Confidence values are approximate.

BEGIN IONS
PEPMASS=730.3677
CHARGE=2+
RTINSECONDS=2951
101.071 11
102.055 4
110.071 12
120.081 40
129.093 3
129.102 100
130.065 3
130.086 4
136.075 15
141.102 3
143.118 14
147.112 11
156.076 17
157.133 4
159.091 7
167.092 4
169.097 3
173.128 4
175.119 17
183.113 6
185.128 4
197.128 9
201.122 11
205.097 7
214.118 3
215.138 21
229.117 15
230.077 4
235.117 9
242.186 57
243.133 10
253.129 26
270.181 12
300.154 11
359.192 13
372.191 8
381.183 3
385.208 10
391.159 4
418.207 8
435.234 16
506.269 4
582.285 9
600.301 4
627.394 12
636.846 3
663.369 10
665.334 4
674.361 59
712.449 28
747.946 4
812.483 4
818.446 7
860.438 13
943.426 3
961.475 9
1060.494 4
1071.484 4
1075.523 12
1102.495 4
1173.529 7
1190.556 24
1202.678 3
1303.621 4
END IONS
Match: [+57.0215]-VLDNTWPAAPYR
Assignment confidence: leaning
Next best: none found
Observed mass: 1458.721 Da
What each peak is: y1 +R (175.119) | y3 +PY (435.234) | y4 +A (506.269) | y6 +PA (674.361) | y7 +W (860.438) | y9 +NT (1075.523) | y10 +D (1190.556) | b2 +[+57.0215]-VL (270.181) | b3 +D (385.208) | b5 +NT (600.301) | y3-NH3 (418.207) | y10-NH3 (1173.529) | b5-H2O (582.285) | a1 (129.102) | a2 (242.186) | internal-PA-CO (141.102) | internal-PA (169.097) | internal-LD-CO (201.122) | internal-LD (229.117) | internal-DN (230.077) | Imm-Y (136.075) | Imm-W (159.091)

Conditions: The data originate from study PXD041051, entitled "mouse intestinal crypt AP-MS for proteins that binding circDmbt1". Organism of origin: Mus musculus. Recorded for this sample: material: intestinal crypt protein extract; treatment: circDmbt1 RNA probe pull-down; extract: biotin RNA probe pull-down eluate. The sample was digested using trypsin. How were the spectra acquired? On Q Exactive, using HCD.